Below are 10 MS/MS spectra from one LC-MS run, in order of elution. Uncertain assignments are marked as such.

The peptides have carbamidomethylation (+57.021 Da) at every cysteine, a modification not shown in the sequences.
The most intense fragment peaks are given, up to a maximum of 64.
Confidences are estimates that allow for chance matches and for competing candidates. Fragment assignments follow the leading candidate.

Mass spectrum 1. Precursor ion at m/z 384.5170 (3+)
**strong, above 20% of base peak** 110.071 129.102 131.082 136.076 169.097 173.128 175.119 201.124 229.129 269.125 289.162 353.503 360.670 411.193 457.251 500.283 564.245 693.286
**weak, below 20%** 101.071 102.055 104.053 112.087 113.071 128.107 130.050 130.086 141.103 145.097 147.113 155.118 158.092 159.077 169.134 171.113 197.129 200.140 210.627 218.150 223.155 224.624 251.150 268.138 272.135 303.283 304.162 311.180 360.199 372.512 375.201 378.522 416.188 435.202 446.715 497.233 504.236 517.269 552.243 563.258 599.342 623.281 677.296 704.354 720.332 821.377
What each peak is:
y1 +R	175.119
y4^2+ +MTQ	268.138
y8^2+	497.233
b2 +TG	159.077
y1-17	158.092
a2	131.082
imm. Q	101.071
imm. E	102.055
imm. M	104.053
imm. R-17	112.087
Best candidate: TGSLEEMTQR
Assignment confidence: high
Precursor mass error: +0.3 ppm
Source protein: Microtubule-actin cross-linking factor 1, isoforms 1/2/3/4/5 (MACF1, Q9UPN3)

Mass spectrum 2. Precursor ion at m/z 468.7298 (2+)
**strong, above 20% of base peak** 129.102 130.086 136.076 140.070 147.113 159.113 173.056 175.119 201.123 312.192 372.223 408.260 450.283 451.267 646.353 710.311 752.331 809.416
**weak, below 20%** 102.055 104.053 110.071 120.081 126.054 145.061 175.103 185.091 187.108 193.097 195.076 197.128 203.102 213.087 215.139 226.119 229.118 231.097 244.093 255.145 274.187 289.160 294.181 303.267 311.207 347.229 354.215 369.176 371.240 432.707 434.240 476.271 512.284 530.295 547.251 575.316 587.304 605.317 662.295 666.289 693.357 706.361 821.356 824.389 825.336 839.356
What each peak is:
y1 +K	147.113
y3 +SI	347.229
y4 +E	476.271
y5 +E	605.317
y6 +T	706.361
b2 +ET	231.097
y1-18	129.102
y1-17	130.086
y5-18	587.304
b2-18	213.087
a1	102.055
a2	203.102
Best candidate: ETTEESIK
Assignment confidence: high
Precursor mass error: +0.3 ppm
Source protein: Guanine deaminase (GDA, Q9Y2T3)

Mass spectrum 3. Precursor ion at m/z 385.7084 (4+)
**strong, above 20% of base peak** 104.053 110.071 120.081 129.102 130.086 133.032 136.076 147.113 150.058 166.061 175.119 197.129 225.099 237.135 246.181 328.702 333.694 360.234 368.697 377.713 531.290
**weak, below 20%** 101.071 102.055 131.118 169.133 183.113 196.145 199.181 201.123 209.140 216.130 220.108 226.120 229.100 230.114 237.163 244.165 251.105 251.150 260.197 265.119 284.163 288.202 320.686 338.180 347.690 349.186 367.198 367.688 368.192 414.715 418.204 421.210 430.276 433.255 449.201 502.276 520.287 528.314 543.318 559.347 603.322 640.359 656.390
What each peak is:
y1 +R	175.119
y3 +GK	360.234
y4^2+ +I	237.163
b2 +SH	225.099
b3 +I	338.180
y7-18^2+	414.715
b4-18	433.255
imm. E	102.055
imm. H	110.071
Best candidate: SHIIDKEEDIGKR
Assignment confidence: high
Precursor mass error: -0.5 ppm
Source protein: Calcium-independent phospholipase A2-gamma (PNPLA8, Q9NP80)

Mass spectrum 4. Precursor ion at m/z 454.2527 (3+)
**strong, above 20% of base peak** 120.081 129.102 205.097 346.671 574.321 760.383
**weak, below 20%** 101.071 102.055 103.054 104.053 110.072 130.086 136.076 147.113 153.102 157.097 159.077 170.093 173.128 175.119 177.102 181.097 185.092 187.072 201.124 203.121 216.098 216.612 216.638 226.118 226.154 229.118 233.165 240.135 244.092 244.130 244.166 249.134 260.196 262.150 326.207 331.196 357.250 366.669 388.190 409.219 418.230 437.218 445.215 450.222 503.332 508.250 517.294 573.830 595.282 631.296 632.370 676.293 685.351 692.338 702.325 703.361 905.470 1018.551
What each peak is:
y1 +K	147.113
y4 +SLR	503.332
y5 +E	632.370
y8 +DAS	905.470
y9 +L	1018.551
y10^2+ +K	573.830
y1-18	129.102
y1-17	130.086
imm. E	102.055
Best candidate: VDKLDASESLRK
Assignment confidence: high
Precursor mass error: +0.4 ppm
Source protein: Clathrin heavy chain 1 (CLTC, Q00610)
Further peaks fit a co-eluting peptide: FGEGVSSPK [z=2] - b2 205.097, y2 244.166, y3 331.196, y4 418.230, y6 574.321, y7 703.361, y8 760.383

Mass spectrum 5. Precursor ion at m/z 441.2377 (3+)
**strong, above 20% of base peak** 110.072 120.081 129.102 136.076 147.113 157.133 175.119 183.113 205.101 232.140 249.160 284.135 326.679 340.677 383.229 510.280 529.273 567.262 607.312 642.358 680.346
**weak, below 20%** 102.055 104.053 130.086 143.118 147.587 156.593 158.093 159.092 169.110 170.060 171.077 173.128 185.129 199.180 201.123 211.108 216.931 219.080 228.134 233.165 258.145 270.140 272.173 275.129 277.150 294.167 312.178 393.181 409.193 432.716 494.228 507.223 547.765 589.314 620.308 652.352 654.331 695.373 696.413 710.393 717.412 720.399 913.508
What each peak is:
y1 +R	175.119
y5	680.346
y5^2+	340.677
y8^2+ +DWL	547.765
b4	529.273
b5 +L	642.358
y1-17	158.093
imm. E	102.055
imm. M	104.053
imm. W	159.092
Best candidate: KVDWLTEKM(+15.99)R
Assignment confidence: moderate

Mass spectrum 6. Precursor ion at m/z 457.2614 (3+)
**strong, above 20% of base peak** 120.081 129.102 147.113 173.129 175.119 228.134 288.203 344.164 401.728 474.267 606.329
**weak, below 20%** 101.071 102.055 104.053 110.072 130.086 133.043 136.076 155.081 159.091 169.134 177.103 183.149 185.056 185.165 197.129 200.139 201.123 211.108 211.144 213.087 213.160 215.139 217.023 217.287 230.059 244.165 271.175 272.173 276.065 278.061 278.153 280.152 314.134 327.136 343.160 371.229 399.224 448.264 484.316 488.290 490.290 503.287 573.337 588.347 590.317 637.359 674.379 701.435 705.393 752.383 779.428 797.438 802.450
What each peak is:
y1 +R	175.119
y2 +L	288.203
y4 +GE	474.267
y5 +V	573.337
y6 +T	674.379
b3 +LKE	371.229
b4 +L	484.316
b7 +PDT	797.438
b7^2+	399.224
y2-17	271.175
b7-18	779.428
int(PDT)	314.134
imm. E	102.055
Best candidate: LKELPDTVGELR
Assignment confidence: very high
Precursor mass error: +0.8 ppm
Source protein: E3 ubiquitin-protein ligase LRSAM1 (LRSAM1, Q6UWE0)

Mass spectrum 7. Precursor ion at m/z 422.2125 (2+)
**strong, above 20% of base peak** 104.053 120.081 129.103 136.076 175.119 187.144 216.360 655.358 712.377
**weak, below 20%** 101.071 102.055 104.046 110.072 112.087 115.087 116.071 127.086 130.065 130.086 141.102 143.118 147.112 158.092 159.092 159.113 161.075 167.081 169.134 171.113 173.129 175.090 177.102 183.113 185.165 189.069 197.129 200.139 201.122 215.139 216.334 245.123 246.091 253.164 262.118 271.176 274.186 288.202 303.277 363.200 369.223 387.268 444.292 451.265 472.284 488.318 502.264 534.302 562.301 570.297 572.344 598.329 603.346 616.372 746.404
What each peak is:
y1 +R	175.119
y2 +L	288.202
y3 +Y	451.265
y4 +F	598.329
y5 +G	655.358
y6 +G	712.377
b2 +MG	189.069
b3 +G	246.091
y1-17	158.092
y2-17	271.176
a2	161.075
int(GGF)	262.118
imm. M	104.053
imm. R-17	112.087
imm. F	120.081
imm. Y	136.076
Best candidate: MGGFYLR
Assignment confidence: very high
Precursor mass error: -0.5 ppm
Source protein: Carnosine synthase 1 (CARNS1, A5YM72)

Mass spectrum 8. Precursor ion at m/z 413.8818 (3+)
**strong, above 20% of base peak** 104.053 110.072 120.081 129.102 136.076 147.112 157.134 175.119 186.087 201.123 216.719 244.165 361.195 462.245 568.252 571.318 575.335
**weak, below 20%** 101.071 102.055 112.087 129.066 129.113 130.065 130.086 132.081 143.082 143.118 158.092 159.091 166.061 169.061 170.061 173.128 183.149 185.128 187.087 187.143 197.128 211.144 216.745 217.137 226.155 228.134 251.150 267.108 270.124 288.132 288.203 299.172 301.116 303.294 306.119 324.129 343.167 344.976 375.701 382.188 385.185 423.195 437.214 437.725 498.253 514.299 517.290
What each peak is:
y1 +R	175.119
y2 +W	361.195
y3 +T	462.245
y4 +L	575.335
y8^2+	498.253
b3 +MIH	382.188
b5 +EG	568.252
y1-17	158.092
a2	217.137
int(HEG-18)	306.119
int(HEG)	324.129
int(IHEG)	437.214
imm. E	102.055
imm. M	104.053
imm. H	110.072
imm. R-17	112.087
imm. R	129.113
imm. W	159.091
Best candidate: MIHEGPLTWR
Assignment confidence: very high
Precursor mass error: +0.4 ppm
Source protein: Rho guanine nucleotide exchange factor 11 (ARHGEF11, O15085)

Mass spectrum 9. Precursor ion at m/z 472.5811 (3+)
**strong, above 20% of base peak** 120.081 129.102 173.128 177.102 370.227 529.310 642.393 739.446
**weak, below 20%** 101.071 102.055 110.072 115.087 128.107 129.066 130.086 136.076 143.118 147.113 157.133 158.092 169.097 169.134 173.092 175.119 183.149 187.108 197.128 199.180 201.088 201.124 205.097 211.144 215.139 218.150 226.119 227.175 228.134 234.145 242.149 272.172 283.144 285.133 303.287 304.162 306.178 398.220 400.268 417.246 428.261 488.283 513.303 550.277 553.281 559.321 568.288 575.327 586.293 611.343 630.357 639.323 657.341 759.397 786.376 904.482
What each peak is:
y1 +R	175.119
y2 +E	304.162
y3 +L	417.246
y4 +A	488.283
y5 +A	559.321
y6 +A	630.357
y7 +E	759.397
b2 +HF	285.133
b3 +L	398.220
b5 +ST	586.293
b6 +A	657.341
b7 +E	786.376
y1-17	158.092
b5-18	568.288
b6-18	639.323
a3	370.227
int(TA)	173.092
int(LS-28)	173.128
int(AE)	201.088
int(LS)	201.124
imm. E	102.055
imm. H	110.072
imm. F	120.081
Best candidate: HFLSTAEAAALER
Assignment confidence: very high
Precursor mass error: +0.7 ppm
Source protein: Isoform 2 of YjeF N-terminal domain-containing protein 3 (YJEFN3, A6XGL0-2)

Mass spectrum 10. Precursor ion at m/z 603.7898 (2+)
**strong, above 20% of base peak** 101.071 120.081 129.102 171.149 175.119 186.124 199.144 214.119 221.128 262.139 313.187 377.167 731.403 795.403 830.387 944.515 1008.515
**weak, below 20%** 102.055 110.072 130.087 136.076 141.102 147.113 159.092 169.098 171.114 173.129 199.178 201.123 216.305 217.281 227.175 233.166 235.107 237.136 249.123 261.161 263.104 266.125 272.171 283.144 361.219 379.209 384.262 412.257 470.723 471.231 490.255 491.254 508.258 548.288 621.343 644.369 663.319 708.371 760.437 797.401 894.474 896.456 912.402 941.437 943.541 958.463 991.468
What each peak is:
y1 +R	175.119
y2 +P	272.171
y7	830.387
y8 +Q	958.463
b2 +TF	249.123
y8-17	941.437
y8-18^2+	470.723
a2	221.128
imm. Q	101.071
imm. F	120.081
imm. W	159.092
Best candidate: TFQPGSWMPR
Assignment confidence: high
Precursor mass error: -0.1 ppm
Source protein: NADH dehydrogenase [ubiquinone] 1 alpha subcomplex assembly factor 2 (NDUFAF2, Q8N183)
Further peaks fit a co-eluting peptide: VVNVSSIM(+15.99)SVR [z=2] - b2 199.144, b3 313.187, y3 361.219, b4 412.257, y6 708.371, y7 795.403, y8 894.474, y9 1008.515

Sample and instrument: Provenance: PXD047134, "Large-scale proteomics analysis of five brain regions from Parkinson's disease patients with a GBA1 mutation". organism=Homo sapiens. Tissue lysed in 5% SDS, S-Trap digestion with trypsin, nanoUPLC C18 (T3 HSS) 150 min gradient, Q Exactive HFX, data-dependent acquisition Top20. Conditions of this sample: material: brain tissue; clinical group: control. The protease here was trypsin. The fragments were produced by HCD.